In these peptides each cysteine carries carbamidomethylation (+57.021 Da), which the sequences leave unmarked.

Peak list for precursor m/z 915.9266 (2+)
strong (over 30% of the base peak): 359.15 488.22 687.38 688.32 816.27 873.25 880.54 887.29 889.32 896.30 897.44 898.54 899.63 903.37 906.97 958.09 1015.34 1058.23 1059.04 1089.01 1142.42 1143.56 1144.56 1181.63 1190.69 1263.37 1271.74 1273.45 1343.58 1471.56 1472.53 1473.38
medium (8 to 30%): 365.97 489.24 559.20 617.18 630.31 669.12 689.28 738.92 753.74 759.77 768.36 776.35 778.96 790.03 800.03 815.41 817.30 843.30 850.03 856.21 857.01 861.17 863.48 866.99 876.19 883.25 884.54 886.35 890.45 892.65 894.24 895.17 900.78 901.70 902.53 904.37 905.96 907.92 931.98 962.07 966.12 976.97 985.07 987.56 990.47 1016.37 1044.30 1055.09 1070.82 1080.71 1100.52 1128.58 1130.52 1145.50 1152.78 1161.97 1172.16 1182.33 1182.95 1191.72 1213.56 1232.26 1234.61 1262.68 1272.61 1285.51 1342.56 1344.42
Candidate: [+43.0058]-M[+15.9949]DLQAAGAQAQGAAEPSR [very likely]
Mods: carbamylation on the N-terminus and oxidation on M1
Calculated mass: 1829.8326 Da
Bonds covered: 9 of 17
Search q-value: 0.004
Species: Homo sapiens
Order not fixed by the main ion series: M1-A5, G7-Q9, P16-R18
Peak identities:
parent-H2O^2 906.97
y3 359.15
b15 isotope 1473.38
b15 1472.53
y7 687.38
b14 1343.58
y4 488.22
y12 1142.42
b11 1144.56
y12 isotope 1143.56
b14 isotope 1344.42
y5 559.20
y13 1213.56
y6 630.31
b11 isotope 1145.50
y8 815.41
y4 isotope 489.24
y9 886.35

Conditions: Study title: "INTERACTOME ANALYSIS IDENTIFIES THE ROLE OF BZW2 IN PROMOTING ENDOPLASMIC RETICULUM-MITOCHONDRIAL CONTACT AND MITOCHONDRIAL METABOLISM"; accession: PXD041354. The sample was sourced from Homo sapiens. Recorded for this sample: strain: HEK293; material: cells; genotype: stable BZW2 expression; extract: anti-FLAG immunoprecipitation. Digestion of the proteins employed trypsin. Which instrument and fragmentation? Orbitrap Fusion and CID. Fragment tolerance: 0.5 m/z.